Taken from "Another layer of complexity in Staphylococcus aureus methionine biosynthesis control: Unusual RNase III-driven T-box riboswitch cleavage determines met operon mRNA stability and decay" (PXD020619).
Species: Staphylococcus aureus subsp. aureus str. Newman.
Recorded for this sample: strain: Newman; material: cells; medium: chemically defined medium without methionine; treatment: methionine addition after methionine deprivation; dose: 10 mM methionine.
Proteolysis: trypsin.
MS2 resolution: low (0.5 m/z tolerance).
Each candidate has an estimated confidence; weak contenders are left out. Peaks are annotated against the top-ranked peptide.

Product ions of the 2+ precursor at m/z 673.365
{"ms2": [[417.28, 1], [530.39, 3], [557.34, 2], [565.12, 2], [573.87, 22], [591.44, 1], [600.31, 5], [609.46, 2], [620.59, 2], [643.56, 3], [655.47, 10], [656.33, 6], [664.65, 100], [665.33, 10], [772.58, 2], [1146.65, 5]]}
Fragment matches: 417.28 -> y3 +NRK, 530.39 -> y4 +I, 643.56 -> y5 +I, 772.58 -> y6 +E, 1146.65 -> y9 +PNY, 573.87 -> y9 2+, 557.34 -> b5-NH3, 664.65 -> precursor-H2O 2+, 665.33 -> precursor-NH3 2+
Suggested sequence: QAPNYEIINRK (prob. 0.99)
Molecular formula: C59H96N18O18 | Calculated mass: 1344.7150 Da | Share of listed intensity explained: 84% | Bond coverage: 5 of 10 | Order taken from the database: Q1-A2, P3-Y5, N9-K11